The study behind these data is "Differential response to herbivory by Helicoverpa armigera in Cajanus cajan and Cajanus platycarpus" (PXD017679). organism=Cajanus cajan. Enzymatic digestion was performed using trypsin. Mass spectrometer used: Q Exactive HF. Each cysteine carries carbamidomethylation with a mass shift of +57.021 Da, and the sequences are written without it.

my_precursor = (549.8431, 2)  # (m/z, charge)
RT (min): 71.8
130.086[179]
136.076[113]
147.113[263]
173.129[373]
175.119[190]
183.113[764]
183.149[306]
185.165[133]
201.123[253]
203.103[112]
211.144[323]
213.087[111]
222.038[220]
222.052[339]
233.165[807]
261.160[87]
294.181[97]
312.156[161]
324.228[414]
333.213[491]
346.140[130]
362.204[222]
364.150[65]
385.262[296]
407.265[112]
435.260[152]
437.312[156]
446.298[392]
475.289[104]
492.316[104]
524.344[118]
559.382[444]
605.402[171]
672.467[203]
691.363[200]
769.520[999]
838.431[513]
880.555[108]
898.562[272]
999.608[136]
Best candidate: VTEPILISVK
Certainty: 0.99
Mods: none | Calculated monoisotopic mass: 1097.6696 Da | Precursor mass error: +1.9 ppm | Cleavages seen: 8 of 9 | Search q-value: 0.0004 | Species: Cajanus cajan | Neutral mass: 1097.672 Da | Order not shown by the fragments: S8-V9
Annotation:
- 130.086: y1-NH3
- 147.113: y1
- 173.129: a2
- 183.113: b2-H2O
- 183.149: internal PI-CO
- 201.123: b2
- 211.144: internal PI
- 312.156: b3-H2O
- 324.228: internal PIL
- 333.213: y3
- 385.262: y7 2+
- 437.312: internal PILI
- 446.298: y4
- 524.344: internal PILIS
- 559.382: y5
- 672.467: y6
- 769.520: y7
- 880.555: y8-H2O
- 898.562: y8
- 999.608: y9
Probable second peptide in the scan: FIFSEISQK (2+), giving b2 261.160, y3 362.204, y4 475.289, y6 691.363, y7 838.431